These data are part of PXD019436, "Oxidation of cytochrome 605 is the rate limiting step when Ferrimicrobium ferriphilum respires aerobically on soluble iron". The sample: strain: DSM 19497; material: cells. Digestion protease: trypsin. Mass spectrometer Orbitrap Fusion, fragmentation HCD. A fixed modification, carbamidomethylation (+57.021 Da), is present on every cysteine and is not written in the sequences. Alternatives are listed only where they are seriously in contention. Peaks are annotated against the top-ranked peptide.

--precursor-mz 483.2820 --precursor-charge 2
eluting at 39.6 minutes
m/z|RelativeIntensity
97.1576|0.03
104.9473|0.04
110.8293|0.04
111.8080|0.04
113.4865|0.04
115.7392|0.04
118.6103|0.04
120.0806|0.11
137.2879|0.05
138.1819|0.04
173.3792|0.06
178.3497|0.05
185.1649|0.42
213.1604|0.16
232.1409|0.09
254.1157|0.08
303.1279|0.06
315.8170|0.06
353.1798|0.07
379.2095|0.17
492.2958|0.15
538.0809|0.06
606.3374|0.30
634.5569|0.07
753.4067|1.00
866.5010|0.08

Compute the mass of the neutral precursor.
964.549 Da, found by subtracting 1.00728 from the m/z and multiplying the difference by 2.

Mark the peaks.
m/z 120.0806: immonium F
m/z 185.1649: a2
m/z 213.1604: b2
m/z 232.1409: y2
m/z 379.2095: y3
m/z 492.2958: y4
m/z 606.3374: y5
m/z 753.4067: y6

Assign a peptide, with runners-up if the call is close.
VLFNIFGR, high

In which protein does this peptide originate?
Transcription termination/antitermination protein NusG (nusG, A0A0D8FWQ0), residues 236 to 243.

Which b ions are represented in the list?
b2.

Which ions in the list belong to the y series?
y2, y3, y4, y5 and y6.